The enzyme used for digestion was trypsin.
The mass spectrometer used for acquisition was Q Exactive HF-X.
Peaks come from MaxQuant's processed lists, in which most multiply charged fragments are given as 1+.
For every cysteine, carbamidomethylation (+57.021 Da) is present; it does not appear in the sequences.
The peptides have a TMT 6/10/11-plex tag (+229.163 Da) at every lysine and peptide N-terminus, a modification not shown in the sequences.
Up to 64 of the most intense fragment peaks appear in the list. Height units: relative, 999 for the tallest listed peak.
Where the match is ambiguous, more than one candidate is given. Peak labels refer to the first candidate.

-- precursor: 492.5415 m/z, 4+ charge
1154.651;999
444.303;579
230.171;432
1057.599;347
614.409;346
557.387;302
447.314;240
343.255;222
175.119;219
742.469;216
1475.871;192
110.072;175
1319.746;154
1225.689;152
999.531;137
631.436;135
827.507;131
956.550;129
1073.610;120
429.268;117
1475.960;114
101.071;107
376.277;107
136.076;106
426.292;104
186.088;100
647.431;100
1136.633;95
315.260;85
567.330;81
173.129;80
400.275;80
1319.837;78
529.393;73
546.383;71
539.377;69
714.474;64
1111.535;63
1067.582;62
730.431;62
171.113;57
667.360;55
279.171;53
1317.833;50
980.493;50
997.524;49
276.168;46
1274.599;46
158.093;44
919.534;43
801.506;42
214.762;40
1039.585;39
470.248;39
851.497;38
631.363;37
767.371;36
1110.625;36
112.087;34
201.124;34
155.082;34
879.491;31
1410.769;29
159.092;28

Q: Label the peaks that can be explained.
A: 175.12 (y(1)), 276.17 (y(2)), 470.25 (y(4)), 827.51 (y(5)), 956.55 (y(6)), 1057.60 (y(7)), 1154.65 (y(8)), 1225.69 (y(9)), 1410.77 (y(11)), 343.26 (b(1)), 444.30 (b(2)), 557.39 (b(3)), 614.41 (b(4)), 742.47 (b(5)), 158.09 (y(1)-NH3), 1039.59 (y(7)-H2O), 1136.63 (y(8)-H2O), 426.29 (b(2)-H2O), 539.38 (b(3)-H2O), 315.26 (a(1)), 529.39 (a(3)), 714.47 (a(5)), 171.11 (int. IG), 186.09 (int. GQ), 879.49 (int. PTEKGH), 101.07 (imm Q), 110.07 (imm H), 112.09 (imm R-NH3), 230.17 (whole tag)

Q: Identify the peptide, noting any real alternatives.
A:
- ITIGQAPTEKGHTR (confidence 0.99)

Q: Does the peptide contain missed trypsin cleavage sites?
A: Yes, 1; the enzyme did not cut after K10.

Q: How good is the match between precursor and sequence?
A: Calc. m/z 492.5414, error +0.2 ppm.

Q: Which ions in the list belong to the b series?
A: b1, b2, b3, b4 and b5.

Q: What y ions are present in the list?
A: y1, y2, y4, y5, y6, y7, y8, y9 and y11.